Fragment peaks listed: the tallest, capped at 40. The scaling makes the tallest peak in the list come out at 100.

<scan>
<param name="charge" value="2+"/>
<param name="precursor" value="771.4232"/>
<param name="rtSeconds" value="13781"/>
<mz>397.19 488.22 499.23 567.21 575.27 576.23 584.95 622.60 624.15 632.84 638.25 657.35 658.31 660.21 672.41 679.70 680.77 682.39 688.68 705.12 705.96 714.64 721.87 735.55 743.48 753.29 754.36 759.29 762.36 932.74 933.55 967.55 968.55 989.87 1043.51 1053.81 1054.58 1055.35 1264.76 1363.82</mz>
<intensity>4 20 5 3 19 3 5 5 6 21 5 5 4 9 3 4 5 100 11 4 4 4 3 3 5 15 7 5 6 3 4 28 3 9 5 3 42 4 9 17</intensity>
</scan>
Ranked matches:
1) [TMT6plex]-VGLPEEISPLVC[Carbamidomethyl], high, 99%
Modified residues: a TMT 6/10/11-plex tag on the N-terminus and carbamidomethylation on C12 | Calculated mass: 1540.8374 Da | Mass error: -3.6 ppm | Explained intensity: 38% | Source protein: Peroxisomal trans-2-enoyl-CoA reductase (Pecr, Q9WVK3) | Organism: Rattus norvegicus | Precursor neutral mass: 1540.832 Da | Specificity: one end was not made by the enzyme | Residues whose order the peaks leave open: V1-L3, P4-I7, P9-L10
Marked peaks: 1054.58: b8 | 967.55: b7 | 488.22: y4 | 575.27: y5 | 1363.82: b11 | 1264.76: b10 | 762.36: precursor-H2O++ | 1043.51: y9 | 499.23: b3 | 576.23: y5 isotope | 968.55: b7 isotope

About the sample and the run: The sample was sourced from Rattus norvegicus. The sample: strain: Han Wistar (RjHan:WI); time: 12 weeks on diet; diet: CDAA and CSAA animals mixed in one TMT plex. Proteins were subjected to digestion with trypsin. The peptide ions were fragmented by CID; the mass spectrometer was Orbitrap Fusion Lumos. Expect fragment mass errors of up to 0.5 m/z.